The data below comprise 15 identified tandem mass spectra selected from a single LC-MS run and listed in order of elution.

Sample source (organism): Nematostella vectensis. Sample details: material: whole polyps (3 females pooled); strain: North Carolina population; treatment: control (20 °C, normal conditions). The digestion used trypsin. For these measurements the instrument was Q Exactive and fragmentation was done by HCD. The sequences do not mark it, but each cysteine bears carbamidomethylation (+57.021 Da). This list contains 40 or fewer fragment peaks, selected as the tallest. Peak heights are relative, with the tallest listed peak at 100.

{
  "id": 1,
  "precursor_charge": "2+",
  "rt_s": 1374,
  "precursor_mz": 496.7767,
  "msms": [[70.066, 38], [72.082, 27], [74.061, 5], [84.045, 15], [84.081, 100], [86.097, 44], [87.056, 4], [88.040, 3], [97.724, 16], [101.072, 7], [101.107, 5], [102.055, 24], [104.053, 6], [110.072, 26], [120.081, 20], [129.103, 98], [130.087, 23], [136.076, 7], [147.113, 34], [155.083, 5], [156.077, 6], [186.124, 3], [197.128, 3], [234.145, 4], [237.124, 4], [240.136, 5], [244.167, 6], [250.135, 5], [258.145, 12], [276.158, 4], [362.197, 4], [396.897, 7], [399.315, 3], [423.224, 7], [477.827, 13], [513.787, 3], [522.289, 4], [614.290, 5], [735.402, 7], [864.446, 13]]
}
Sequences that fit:
* KENVVFEK [99%]
PTMs: none | Formula: C45H73N11O14 | Protein: ADF-H domain-containing protein (NEMVEDRAFT_v1g236923, A7S4X7) | Neutral mass: 991.539 Da
Assignments: 72.082 (Imm-V), 84.045 (Imm-E-18), 84.081 (Imm-K-17), 87.056 (Imm-N), 101.107 (a1), 102.055 (Imm-E), 120.081 (Imm-F), 129.103 (y1-18), 130.087 (y1-17), 147.113 (y1), 240.136 (b2-18), 258.145 (b2), 276.158 (y2), 423.224 (y3), 522.289 (y4), 735.402 (y6), 864.446 (y7)

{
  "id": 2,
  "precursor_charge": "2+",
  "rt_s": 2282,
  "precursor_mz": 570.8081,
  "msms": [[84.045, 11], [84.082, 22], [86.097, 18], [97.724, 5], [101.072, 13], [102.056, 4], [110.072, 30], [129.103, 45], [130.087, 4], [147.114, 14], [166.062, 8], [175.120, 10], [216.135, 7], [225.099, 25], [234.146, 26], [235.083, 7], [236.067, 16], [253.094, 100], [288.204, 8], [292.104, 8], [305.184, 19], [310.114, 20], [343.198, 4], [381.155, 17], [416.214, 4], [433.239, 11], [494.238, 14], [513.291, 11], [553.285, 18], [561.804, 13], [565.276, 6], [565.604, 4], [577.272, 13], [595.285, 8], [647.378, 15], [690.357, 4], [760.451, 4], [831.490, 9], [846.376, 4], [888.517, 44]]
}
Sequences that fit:
* DHGAITIQASK [99%]
PTMs: none | Formula: C48H81N15O17 | Protein: Profilin (NEMVEDRAFT_v1g246711, A7SQ65) | Neutral mass: 1139.602 Da
Assignments: 84.045 (Imm-Q-17), 84.082 (Imm-K-17), 86.097 (Imm-L/I), 101.072 (Imm-Q), 110.072 (Imm-H), 129.103 (y1-18), 130.087 (y1-17), 147.114 (y1), 216.135 (y2-18), 225.099 (a2), 234.146 (y2), 235.083 (b2-18), 253.094 (b2), 292.104 (b3-18), 305.184 (y3), 310.114 (b3), 343.198 (int. TIQ), 381.155 (b4), 416.214 (y4-17), 433.239 (y4), 494.238 (b5), 513.291 (y10^2), 561.804 (parent-18^2), 577.272 (b6-18), 595.285 (b6), 647.378 (y6), 690.357 (b7-18), 760.451 (y7), 831.490 (y8), 888.517 (y9)

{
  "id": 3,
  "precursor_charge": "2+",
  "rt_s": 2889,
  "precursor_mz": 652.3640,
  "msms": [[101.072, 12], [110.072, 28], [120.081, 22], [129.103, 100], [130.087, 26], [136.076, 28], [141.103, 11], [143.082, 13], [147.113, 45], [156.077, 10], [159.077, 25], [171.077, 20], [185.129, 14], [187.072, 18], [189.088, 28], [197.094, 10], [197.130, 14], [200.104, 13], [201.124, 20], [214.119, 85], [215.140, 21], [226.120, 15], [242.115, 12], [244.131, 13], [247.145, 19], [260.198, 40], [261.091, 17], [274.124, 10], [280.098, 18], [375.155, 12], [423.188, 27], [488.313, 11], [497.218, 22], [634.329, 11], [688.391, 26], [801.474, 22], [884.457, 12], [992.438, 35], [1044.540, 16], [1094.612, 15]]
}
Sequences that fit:
* STADKLAEVELK [99%]
PTMs: none | Formula: C56H98N14O21 | Protein: Tropomyosin (NEMVEDRAFT_v1g210012, A7SC63) | Neutral mass: 1302.713 Da
Assignments: 129.103 (y1-18), 130.087 (y1-17), 147.113 (y1), 171.077 (b2-18), 189.088 (b2), 242.115 (b3-18), 260.198 (y2), 375.155 (b4), 488.313 (y4), 688.391 (y6), 801.474 (y7)

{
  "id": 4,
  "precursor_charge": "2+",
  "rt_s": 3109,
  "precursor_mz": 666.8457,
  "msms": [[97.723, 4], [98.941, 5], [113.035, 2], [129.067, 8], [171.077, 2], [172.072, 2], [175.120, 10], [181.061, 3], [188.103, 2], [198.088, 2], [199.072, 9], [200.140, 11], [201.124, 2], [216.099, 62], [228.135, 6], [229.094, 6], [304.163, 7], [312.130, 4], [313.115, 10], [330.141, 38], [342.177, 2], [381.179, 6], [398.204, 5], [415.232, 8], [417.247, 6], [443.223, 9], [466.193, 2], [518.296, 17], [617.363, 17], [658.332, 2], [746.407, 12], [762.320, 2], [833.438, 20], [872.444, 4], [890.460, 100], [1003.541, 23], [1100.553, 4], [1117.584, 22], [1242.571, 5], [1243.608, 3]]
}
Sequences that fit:
* TNNLGSEVTIER [99%]
PTMs: none | Formula: C54H93N17O22 | Protein: Large ribosomal subunit protein eL22 (NEMVEDRAFT_v1g124889, A7SNH4) | Neutral mass: 1331.677 Da
Assignments: 175.120 (y1), 188.103 (a2), 198.088 (b2-18), 199.072 (b2-17), 200.140 (int. NL-28), 201.124 (int. VT), 216.099 (b2), 228.135 (int. NL), 229.094 (int. NN), 304.163 (y2), 312.130 (b3-18), 313.115 (b3-17), 330.141 (b3), 342.177 (int. NNL), 415.232 (a4), 417.247 (y3), 443.223 (b4), 518.296 (y4), 617.363 (y5), 658.332 (parent-17^2), 746.407 (y6), 833.438 (y7), 872.444 (y8-18), 890.460 (y8), 1003.541 (y9), 1100.553 (y10-17), 1117.584 (y10)

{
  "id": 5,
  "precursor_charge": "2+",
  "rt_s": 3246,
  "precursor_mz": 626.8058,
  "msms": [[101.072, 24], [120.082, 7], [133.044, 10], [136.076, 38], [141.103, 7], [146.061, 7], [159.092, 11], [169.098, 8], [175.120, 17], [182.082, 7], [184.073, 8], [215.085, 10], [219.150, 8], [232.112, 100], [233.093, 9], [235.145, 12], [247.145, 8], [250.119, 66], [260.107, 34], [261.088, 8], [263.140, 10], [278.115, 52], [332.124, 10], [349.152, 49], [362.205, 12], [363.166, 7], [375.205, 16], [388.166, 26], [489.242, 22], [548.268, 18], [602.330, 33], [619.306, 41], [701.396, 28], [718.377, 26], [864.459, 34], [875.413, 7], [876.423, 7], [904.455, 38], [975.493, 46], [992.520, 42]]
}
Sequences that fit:
* NYAWVAGESQK [99%]
PTMs: none | Formula: C56H81N15O18 | Protein: PurE domain-containing protein (NEMVEDRAFT_v1g142804, A7T273) | Neutral mass: 1251.597 Da
Assignments: 101.072 (Imm-Q), 136.076 (Imm-Y), 159.092 (Imm-W), 250.119 (a2), 260.107 (b2-18), 261.088 (b2-17), 278.115 (b2), 332.124 (b3-17), 349.152 (b3), 362.205 (y3), 548.268 (y5), 619.306 (y6), 718.377 (y7), 904.455 (y8), 975.493 (y9)

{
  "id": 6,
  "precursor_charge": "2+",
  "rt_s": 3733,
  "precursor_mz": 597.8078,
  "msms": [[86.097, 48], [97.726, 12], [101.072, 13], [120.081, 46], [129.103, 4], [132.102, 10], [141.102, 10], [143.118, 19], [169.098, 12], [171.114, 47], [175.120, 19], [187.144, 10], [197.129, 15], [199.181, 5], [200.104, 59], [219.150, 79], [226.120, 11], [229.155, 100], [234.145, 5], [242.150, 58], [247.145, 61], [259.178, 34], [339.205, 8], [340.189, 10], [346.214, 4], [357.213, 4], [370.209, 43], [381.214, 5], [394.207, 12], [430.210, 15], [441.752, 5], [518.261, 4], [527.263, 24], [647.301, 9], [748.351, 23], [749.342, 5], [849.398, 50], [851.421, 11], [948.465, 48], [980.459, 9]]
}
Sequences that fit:
* VFVTTEVEDR [99%]
PTMs: none | Formula: C52H83N13O19 | Protein: Calponin-homology (CH) domain-containing protein (NEMVEDRAFT_v1g239614, A7RNL3) | Neutral mass: 1193.601 Da
Assignments: 120.081 (Imm-F), 175.120 (y1), 219.150 (a2), 247.145 (b2), 346.214 (b3), 518.261 (y4), 647.301 (y5), 748.351 (y6), 849.398 (y7), 948.465 (y8)

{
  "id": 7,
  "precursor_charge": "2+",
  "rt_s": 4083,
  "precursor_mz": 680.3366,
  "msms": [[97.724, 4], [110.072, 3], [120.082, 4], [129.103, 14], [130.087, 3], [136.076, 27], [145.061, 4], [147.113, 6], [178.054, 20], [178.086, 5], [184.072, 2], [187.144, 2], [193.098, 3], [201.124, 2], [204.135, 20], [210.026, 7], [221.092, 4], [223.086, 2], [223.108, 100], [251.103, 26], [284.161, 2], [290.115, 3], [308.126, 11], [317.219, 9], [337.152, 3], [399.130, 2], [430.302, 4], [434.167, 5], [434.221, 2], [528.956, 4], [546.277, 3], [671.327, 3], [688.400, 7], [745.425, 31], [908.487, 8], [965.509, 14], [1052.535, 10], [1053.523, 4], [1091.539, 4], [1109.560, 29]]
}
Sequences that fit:
* SYGSGYGGNSLLGK [99%]
PTMs: none | Formula: C59H90N16O21 | Neutral mass: 1358.659 Da
Assignments: 129.103 (y1-18), 130.087 (y1-17), 136.076 (Imm-Y), 145.061 (int. GS), 147.113 (y1), 193.098 (int. YG-28), 201.124 (int. SL), 204.135 (y2), 221.092 (int. YG), 223.108 (a2), 251.103 (b2), 290.115 (b3-18), 308.126 (b3), 317.219 (y3), 430.302 (y4), 434.167 (b5-18), 546.277 (y12-18^2), 671.327 (parent-18^2), 688.400 (y7), 745.425 (y8), 908.487 (y9), 965.509 (y10), 1052.535 (y11), 1109.560 (y12)

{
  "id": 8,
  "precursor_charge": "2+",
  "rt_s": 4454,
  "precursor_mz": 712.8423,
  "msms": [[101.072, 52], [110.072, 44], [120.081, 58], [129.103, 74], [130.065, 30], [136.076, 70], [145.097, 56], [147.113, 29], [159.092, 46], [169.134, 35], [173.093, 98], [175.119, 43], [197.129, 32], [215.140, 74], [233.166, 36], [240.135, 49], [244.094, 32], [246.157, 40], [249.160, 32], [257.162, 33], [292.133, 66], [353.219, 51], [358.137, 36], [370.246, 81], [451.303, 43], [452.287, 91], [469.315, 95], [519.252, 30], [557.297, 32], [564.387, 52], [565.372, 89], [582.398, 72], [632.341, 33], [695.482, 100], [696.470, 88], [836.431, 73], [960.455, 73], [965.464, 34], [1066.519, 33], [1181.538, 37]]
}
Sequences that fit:
* TAADTEGFLSAGER [99%]
PTMs: none | Formula: C59H93N17O24 | Protein: Uncharacterized protein (NEMVEDRAFT_v1g240898, A7RV51) | Neutral mass: 1423.670 Da
Assignments: 120.081 (Imm-F), 145.097 (a2), 173.093 (b2), 175.119 (y1), 519.252 (y5), 632.341 (y6), 836.431 (y8), 965.464 (y9), 1066.519 (y10), 1181.538 (y11)

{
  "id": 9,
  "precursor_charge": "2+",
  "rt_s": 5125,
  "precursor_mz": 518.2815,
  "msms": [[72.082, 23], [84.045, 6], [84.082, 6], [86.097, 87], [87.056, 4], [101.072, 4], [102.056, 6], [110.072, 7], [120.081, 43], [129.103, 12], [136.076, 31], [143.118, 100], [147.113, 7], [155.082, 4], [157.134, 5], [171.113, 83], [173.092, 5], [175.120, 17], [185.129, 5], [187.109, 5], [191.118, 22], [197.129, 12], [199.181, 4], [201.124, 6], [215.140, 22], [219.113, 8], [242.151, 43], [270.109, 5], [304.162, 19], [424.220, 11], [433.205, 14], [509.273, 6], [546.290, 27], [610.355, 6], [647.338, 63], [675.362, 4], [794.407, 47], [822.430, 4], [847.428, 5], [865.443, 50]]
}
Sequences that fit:
* GLAFTLEER [99%]
PTMs: none | Formula: C46H74N12O15 | Neutral mass: 1034.548 Da
Assignments: 84.045 (Imm-E-18), 86.097 (Imm-L/I), 102.056 (Imm-E), 120.081 (Imm-F), 143.118 (a2), 157.134 (int. LA-28), 171.113 (b2), 175.120 (y1), 185.129 (int. LA), 191.118 (int. AF-28), 197.129 (int. TL-18), 215.140 (int. TL), 219.113 (int. AF), 242.151 (b3), 304.162 (y2), 424.220 (y7-18^2), 433.205 (y3), 509.273 (parent-18^2), 546.290 (y4), 647.338 (y5), 794.407 (y6), 847.428 (y7-18), 865.443 (y7)

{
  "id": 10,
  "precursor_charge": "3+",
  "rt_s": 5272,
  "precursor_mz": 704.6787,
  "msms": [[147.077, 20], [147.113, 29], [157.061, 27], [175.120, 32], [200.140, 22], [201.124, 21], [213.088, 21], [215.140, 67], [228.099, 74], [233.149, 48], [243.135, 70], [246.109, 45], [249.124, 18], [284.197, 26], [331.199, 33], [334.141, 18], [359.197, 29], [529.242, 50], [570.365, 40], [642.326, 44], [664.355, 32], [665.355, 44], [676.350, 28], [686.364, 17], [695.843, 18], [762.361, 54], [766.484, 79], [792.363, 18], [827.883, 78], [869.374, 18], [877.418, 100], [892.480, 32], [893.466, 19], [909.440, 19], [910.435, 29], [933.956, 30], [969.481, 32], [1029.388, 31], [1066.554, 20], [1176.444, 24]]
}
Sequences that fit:
* SSAIVMGDSIRDSEMASSLR [90%]
PTMs: none | Formula: C84H146N26O33S2 | Protein: 5'-nucleotidase (NEMVEDRAFT_v1g243427, A7S7S9) | Neutral mass: 2111.014 Da
Assignments: 147.077 (a2), 157.061 (b2-18), 175.120 (y1), 228.099 (b3-18), 246.109 (b3), 284.197 (int. AIV), 331.199 (a4), 359.197 (b4), 664.355 (y6), 762.361 (y14^2), 827.883 (y15^2), 877.418 (y16^2), 933.956 (y17^2), 969.481 (y18^2)

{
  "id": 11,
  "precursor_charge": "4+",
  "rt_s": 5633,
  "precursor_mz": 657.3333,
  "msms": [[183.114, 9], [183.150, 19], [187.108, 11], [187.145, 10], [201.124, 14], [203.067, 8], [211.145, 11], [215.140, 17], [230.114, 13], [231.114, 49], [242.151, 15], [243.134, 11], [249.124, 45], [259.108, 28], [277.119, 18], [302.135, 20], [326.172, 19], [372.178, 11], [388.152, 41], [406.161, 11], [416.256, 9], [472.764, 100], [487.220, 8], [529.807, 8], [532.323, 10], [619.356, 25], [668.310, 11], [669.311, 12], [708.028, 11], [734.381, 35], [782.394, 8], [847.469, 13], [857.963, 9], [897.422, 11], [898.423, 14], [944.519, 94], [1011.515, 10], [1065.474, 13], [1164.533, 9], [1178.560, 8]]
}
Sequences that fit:
* EFEVGEDKYTIEEIPLDSGATRK [90%]
PTMs: none | Formula: C115H180N28O42 | Neutral mass: 2625.304 Da
Assignments: 183.150 (int. IP-28), 187.145 (int. TI-28), 203.067 (int. DS), 211.145 (int. IP), 215.140 (int. TI), 230.114 (int. GAT), 243.134 (int. IE), 249.124 (a2), 259.108 (b2-18), 277.119 (b2), 326.172 (int. PLD), 372.178 (int. IEE), 388.152 (b3-18), 406.161 (b3), 472.764 (y9^2), 487.220 (b4-18), 532.323 (y5), 619.356 (y6), 708.028 (y19^3), 734.381 (y7), 847.469 (y8), 944.519 (y9)

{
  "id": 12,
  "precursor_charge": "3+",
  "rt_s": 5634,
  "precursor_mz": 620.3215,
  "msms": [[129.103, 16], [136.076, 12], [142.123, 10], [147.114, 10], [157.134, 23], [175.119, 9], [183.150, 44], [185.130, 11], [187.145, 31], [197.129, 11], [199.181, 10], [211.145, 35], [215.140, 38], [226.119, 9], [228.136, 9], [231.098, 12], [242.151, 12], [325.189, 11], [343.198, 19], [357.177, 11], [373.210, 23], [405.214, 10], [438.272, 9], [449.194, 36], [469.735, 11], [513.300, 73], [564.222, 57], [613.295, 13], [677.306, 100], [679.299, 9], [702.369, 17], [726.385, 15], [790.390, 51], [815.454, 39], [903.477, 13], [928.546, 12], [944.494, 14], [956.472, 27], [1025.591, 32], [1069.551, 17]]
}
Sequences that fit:
* NKSPGEITELILDNCR [99%]
PTMs: only the fixed ones | Formula: C77H131N23O28S | Protein: Acidic leucine-rich nuclear phosphoprotein 32 family member A (NEMVEDRAFT_v1g104042, A7S469) | Neutral mass: 1857.943 Da
Assignments: 175.119 (y1), 226.119 (b2-17), 405.214 (b8-18^2), 449.194 (y3), 469.735 (b9-18^2), 564.222 (y4), 613.295 (b6), 677.306 (y5), 726.385 (b7), 790.390 (y6), 903.477 (y7), 956.472 (b9), 1069.551 (b10)

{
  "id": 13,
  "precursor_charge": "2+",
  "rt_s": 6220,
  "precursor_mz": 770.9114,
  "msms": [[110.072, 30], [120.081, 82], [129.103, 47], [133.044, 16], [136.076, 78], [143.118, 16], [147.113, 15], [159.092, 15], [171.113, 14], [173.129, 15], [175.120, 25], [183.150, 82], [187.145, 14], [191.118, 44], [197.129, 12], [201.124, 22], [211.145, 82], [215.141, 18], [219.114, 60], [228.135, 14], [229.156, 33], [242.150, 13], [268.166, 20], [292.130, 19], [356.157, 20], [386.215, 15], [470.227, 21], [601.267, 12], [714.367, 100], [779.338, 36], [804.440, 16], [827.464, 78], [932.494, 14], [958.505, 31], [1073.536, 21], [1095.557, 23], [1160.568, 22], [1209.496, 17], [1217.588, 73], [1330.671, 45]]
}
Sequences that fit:
* IPLGSDMPAEIIER [99%]
PTMs: none | Formula: C67H113N17O22S | Protein: UspA domain-containing protein (NEMVEDRAFT_v1g211421, A7SFD3) | Neutral mass: 1539.808 Da
Assignments: 143.118 (int. LG-28), 171.113 (int. LG), 175.120 (y1), 183.150 (a2), 211.145 (b2), 268.166 (int. PLG), 470.227 (int. PLGSD), 601.267 (int. PLGSDM), 714.367 (y13^2), 827.464 (y7), 958.505 (y8), 1073.536 (y9), 1160.568 (y10), 1217.588 (y11), 1330.671 (y12)

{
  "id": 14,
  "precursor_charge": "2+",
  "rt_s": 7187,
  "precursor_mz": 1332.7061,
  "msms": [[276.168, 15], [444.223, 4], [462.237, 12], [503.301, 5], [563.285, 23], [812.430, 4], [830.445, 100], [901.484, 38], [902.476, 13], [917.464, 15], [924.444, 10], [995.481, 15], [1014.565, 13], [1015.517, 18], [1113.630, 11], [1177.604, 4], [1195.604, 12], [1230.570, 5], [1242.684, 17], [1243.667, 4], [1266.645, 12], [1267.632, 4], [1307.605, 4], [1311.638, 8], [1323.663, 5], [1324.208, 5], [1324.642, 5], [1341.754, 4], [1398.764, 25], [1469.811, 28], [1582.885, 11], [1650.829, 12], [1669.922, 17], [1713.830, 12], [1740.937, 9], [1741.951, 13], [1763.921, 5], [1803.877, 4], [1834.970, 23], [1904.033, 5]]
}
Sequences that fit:
* IFKNEEYASIAGVEVLAPGITWEK [99%]
PTMs: none | Formula: C124H190N28O37 | Protein: Saccharopine dehydrogenase [NAD(+), L-lysine-forming] (NEMVEDRAFT_v1g165768, A7S2W5) | Neutral mass: 2663.398 Da
Assignments: 444.223 (y3-18), 462.237 (y3), 503.301 (b4), 563.285 (y4), 812.430 (y7-18), 830.445 (y7), 901.484 (y8), 924.444 (b7), 995.481 (b8), 1014.565 (y9), 1113.630 (y10), 1177.604 (b10-18), 1195.604 (b10), 1242.684 (y11), 1266.645 (b11), 1267.632 (y23-17^2), 1323.663 (b12), 1324.208 (parent-17^2), 1341.754 (y12), 1398.764 (y13), 1469.811 (y14), 1582.885 (y15), 1650.829 (b15), 1669.922 (y16), 1740.937 (y17), 1741.951 (y17+i), 1763.921 (b16), 1834.970 (b17), 1904.033 (y18)

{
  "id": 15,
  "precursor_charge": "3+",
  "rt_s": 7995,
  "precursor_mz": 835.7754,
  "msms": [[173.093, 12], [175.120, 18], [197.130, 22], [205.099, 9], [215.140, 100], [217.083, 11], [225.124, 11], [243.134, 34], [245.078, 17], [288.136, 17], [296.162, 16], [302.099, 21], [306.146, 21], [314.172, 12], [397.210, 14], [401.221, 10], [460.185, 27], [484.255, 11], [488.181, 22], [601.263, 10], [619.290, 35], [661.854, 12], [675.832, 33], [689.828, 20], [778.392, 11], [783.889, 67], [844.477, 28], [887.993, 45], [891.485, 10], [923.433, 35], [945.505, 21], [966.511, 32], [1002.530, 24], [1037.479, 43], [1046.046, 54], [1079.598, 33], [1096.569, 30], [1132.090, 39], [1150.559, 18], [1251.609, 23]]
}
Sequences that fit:
* EIATSNDSPLELLGLTEDIYRR [90%]
PTMs: none | Formula: C108H177N29O39 | Protein: 3-hydroxyisobutyrate dehydrogenase (NEMVEDRAFT_v1g238019, A7RG59) | Neutral mass: 2504.304 Da
Assignments: 173.093 (int. AT), 175.120 (y1), 215.140 (a2), 217.083 (int. ED-28), 225.124 (b2-18), 243.134 (b2), 245.078 (int. ED), 296.162 (b3-18), 314.172 (b3), 397.210 (b4-18), 844.477 (y14^2), 887.993 (y15^2), 945.505 (y16^2), 1002.530 (y17^2), 1046.046 (y18^2), 1096.569 (y19^2), 1132.090 (y20^2)